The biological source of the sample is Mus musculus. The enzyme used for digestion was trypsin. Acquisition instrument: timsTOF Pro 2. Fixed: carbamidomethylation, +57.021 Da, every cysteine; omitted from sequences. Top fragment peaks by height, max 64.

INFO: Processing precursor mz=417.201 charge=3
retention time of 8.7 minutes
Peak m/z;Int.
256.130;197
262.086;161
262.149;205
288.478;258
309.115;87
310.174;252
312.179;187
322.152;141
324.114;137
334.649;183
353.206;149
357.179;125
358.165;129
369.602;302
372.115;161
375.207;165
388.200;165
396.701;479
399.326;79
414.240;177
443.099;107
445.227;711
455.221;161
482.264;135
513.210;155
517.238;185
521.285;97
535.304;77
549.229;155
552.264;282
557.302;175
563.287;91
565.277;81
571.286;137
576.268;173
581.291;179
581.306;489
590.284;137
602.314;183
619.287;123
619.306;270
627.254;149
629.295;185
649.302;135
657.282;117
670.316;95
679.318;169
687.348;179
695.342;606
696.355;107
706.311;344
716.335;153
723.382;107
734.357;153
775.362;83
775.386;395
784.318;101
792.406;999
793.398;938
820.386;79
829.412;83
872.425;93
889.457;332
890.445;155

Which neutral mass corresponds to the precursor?
1248.581 Da, where the mass equals 3 times (m/z − 1.00728).

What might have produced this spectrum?
VTCPPNDKYR (prob. 0.99)

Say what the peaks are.
581.306 = y4 | 695.342 = y5 | 792.406 = y6 | 396.701 = y6++ | 889.457 = y7 | 445.227 = y7++ | 784.318 = b7 | 563.287 = y4-H2O | 775.362 = y6-NH3 | 872.425 = y7-NH3 | 455.221 = int PNDK

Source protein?
Myeloperoxidase (Mpo, P11247), residues 139 to 148.